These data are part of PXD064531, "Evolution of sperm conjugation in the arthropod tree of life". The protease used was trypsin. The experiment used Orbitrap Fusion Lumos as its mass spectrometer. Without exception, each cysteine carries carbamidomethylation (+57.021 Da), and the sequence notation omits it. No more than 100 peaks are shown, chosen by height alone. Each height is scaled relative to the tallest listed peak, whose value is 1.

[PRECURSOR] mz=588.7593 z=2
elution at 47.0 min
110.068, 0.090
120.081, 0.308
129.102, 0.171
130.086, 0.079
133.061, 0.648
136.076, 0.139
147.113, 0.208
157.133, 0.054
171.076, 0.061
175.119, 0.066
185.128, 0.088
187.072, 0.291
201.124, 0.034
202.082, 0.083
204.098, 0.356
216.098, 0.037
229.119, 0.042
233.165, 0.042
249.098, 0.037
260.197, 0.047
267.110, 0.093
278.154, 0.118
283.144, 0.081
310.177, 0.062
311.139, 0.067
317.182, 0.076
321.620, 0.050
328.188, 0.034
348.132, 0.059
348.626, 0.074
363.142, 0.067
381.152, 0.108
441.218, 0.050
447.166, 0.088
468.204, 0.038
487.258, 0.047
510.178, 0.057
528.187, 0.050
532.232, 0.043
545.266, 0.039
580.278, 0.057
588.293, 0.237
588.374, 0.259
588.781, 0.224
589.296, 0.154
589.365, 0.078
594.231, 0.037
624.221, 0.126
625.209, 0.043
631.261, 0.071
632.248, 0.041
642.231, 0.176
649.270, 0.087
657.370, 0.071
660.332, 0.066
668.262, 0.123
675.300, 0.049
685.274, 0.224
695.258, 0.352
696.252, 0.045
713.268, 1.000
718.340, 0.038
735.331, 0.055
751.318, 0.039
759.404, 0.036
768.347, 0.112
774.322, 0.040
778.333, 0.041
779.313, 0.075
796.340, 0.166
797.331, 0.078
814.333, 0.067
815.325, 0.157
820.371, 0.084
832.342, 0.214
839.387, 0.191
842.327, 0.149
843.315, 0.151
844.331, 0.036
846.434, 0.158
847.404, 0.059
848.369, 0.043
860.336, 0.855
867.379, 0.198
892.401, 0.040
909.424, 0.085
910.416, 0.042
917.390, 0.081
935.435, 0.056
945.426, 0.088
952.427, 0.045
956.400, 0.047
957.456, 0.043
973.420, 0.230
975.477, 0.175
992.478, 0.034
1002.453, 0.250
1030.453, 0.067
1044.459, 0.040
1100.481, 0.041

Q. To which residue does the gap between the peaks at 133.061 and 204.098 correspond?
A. A gap of 71.037 fits alanine (A), residue mass 71.037.

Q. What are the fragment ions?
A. y1 +N = 133.06 | y2 +A = 204.10 | y3 +L = 317.18 | y8 = 910.42 | b2 +EH = 267.11 | b3 +N = 381.15 | b4 +M(ox) = 528.19 | b5 +N = 642.23 | b5++ = 321.62 | b6 +A = 713.27 | b7 +F = 860.34 | b8 +L = 973.42 | b9 +A = 1044.46 | y2-NH3 = 187.07 | b2-H2O = 249.10 | b3-H2O = 363.14 | b4-H2O = 510.18 | b5-H2O = 624.22 | b5-NH3 = 625.21 | b6-CH4SO = 649.27 | b6-H2O = 695.26 | b6-H2O++ = 348.13 | b6-NH3++ = 348.63 | b7-CH4SO = 796.34 | b7-H2O = 842.33 | b7-NH3 = 843.32 | b8-CH4SO = 909.42 | b8-NH3 = 956.40 | a6 = 685.27 | a7 = 832.34 | a8 = 945.43 | internal-LA-CO = 157.13 | internal-LA = 185.13 | internal-NM(ox)NA = 447.17 | immonium F = 120.08

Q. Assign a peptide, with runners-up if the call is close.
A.
#1 EHNM(ox)NAFLAN	99%